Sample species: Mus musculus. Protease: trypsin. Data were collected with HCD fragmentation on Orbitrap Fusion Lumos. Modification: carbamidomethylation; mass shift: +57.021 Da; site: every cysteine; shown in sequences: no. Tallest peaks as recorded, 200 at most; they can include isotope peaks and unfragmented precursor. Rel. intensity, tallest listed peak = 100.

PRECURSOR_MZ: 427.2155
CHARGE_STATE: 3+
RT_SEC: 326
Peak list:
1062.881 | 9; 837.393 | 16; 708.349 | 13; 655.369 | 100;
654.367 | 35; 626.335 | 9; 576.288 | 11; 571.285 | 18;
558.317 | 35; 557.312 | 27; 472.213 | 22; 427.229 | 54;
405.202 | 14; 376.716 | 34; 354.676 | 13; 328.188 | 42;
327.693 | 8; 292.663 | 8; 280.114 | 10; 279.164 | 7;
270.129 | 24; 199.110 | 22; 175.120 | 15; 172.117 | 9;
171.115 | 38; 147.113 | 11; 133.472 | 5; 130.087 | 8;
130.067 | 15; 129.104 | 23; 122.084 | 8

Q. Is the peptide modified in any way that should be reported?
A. No, none to report.

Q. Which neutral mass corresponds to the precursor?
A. 1278.625 Da, found by subtracting 1.00728 from the m/z and multiplying the difference by 3.

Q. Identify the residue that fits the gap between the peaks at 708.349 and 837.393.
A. Taking the difference yields 129.044, in agreement with glutamate (E), residue mass 129.043.

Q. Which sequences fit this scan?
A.
* KGASVEHVCHR	confident

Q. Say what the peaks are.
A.
* 472.213 = y3
* 571.285 = y4
* 837.393 = y6
* 175.120 = y1
* 708.349 = y5
* 354.676 = y5 2+
* 576.288 = y10 2+

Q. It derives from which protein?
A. Developmentally-regulated GTP-binding protein 2 (Drg2, Q9QXB9), residues 311 to 321.